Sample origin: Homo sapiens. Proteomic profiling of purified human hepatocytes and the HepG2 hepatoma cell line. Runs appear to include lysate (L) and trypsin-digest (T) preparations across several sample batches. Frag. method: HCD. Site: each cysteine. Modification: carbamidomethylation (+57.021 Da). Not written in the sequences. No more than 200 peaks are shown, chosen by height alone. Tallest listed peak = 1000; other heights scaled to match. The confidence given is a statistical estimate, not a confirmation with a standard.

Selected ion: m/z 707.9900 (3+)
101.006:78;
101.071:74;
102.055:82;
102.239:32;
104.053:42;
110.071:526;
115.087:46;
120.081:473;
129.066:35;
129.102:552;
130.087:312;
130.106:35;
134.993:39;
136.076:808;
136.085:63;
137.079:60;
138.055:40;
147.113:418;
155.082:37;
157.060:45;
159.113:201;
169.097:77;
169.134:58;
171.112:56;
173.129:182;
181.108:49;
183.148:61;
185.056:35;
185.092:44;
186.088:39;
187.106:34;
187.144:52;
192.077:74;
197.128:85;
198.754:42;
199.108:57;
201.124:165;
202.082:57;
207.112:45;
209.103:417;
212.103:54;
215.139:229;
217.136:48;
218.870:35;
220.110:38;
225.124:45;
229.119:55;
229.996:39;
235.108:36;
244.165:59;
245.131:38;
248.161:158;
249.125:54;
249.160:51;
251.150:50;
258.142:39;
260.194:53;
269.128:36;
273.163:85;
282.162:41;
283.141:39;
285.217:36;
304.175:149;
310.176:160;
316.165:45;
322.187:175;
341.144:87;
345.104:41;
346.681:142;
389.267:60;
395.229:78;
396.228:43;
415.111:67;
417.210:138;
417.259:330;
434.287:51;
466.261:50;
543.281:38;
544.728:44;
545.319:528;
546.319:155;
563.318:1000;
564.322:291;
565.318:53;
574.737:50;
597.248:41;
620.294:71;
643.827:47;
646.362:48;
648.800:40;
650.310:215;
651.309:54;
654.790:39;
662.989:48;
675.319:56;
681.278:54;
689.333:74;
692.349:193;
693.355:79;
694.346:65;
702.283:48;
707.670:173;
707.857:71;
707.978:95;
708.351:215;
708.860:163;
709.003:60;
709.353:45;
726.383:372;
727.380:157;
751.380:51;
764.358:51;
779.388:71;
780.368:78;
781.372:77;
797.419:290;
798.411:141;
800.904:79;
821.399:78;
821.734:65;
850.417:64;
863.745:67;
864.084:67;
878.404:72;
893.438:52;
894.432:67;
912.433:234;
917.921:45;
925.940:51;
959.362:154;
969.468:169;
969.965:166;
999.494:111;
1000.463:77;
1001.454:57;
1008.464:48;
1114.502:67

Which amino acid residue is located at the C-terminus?
Lysine, i.e. K.

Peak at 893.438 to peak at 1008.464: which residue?
They sit 115.026 apart, and that matches aspartate (D) (residue mass 115.027).

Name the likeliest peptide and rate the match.
RFLQM[Oxidation]SNDDSDAYPAFTK
P(correct): 99%

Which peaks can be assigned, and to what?
147.113 [y1] | 248.161 [y2] | 395.229 [y3] | 466.261 [y4] | 563.318 [y5] | 282.162 [y5^2+] | 726.383 [y6] | 797.419 [y7] | 912.433 [y8] | 1114.502 [y10] | 304.175 [b2] | 417.259 [b3] | 545.319 [b4] | 273.163 [b4^2+] | 692.349 [b5] | 346.681 [b5^2+] | 779.388 [b6] | 893.438 [b7] | 1008.464 [b8] | 129.102 [y1-18] | 130.087 [y1-17] | 225.124 [y4-17^2+] | 894.432 [y8-18] | 675.319 [b5-17] | 597.248 [b10-17^2+] | 389.267 [a3] | 169.097 [PA internal] | 202.082 [SN internal] | 207.112 [AY-28 internal] | 235.108 [AY internal] | 249.125 [FT internal] | 316.165 [PAF internal] | 345.104 [NDD internal] | 417.210 [PAFT internal] | 101.071 [imm. Q] | 104.053 [imm. M] | 120.081 [imm. F] | 136.076 [imm. Y] | 130.106 [y1-18 13C] | 137.079 [imm. Y 13C] | 546.319 [b4 13C] | 564.322 [y5 13C] | 693.355 [b5 13C] | 727.380 [y6 13C]

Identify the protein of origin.
2-oxoglutarate dehydrogenase-like, mitochondrial (OGDHL, Q9ULD0), residues 784 to 801.

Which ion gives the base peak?
m/z 563.318 is due to y5, that is, the last 5 residues (PAFTK), charge 1+.